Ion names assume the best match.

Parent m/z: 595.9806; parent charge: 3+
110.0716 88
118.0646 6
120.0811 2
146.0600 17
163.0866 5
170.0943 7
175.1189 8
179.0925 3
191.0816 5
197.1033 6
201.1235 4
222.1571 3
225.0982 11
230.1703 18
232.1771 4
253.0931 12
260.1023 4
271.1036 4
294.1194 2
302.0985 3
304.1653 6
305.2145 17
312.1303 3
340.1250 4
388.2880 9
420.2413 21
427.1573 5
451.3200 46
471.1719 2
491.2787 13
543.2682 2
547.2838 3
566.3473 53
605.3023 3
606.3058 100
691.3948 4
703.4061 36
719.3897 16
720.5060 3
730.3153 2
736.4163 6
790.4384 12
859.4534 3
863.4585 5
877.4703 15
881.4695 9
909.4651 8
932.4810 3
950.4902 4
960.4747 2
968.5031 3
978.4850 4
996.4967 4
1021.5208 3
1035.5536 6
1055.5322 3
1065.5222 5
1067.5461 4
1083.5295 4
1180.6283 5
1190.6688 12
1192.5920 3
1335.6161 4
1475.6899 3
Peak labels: y1 +K[TMTpro] 451.3200, y2 +D 566.3473, y3 +H 703.4061, y4 +S 790.4384, y5 +S 877.4703, y6 +W[Trp->Kynurenin] 1067.5461, y7 +L 1180.6283, b1 +[TMTpro]-D 420.2413, b2 +A 491.2787, b3 +D 606.3058, b4 +L 719.3897, b5 +W[Trp->Kynurenin] 909.4651, b6 +S 996.4967, b7 +S 1083.5295, b9 +HD 1335.6161, y5-18 859.4534, b6-18 978.4850, b7-18 1065.5222, a4 691.3948, a5 881.4695, a6 968.5031, a7 1055.5322, int(SH-28) 197.1033, int(SH) 225.0982, int(HD) 253.0931, int(SSH-18) 294.1194, int(LW[Trp->Kynurenin]) 304.1653, int(SSH) 312.1303, int(SHD) 340.1250, int(SSHD) 427.1573, imm. H 110.0716, intact tag 305.2145
Peptide: [TMTpro]-DADLW[Trp->Kynurenin]SSHDK[TMTpro]
Reliability: 90%
Modifications: a TMTpro tag on the N-terminus, oxidation to kynurenine on W5 and a TMTpro tag on K10
Calculated mass: 1784.9190 Da
Precursor error: +0.5 ppm
Intensity explained: 76%
Bond coverage: 9 of 9
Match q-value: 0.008
Protein: Serine hydroxymethyltransferase, cytosolic (SHMT1, P34896)
Protein's organism: Homo sapiens
Measured neutral mass: 1784.920 Da
Stretches of unproven order: none

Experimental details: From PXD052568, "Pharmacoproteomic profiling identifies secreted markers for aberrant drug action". The biological material was derived from Homo sapiens. Conditions of this sample: strain: HepaRG. Digestion protease: trypsin.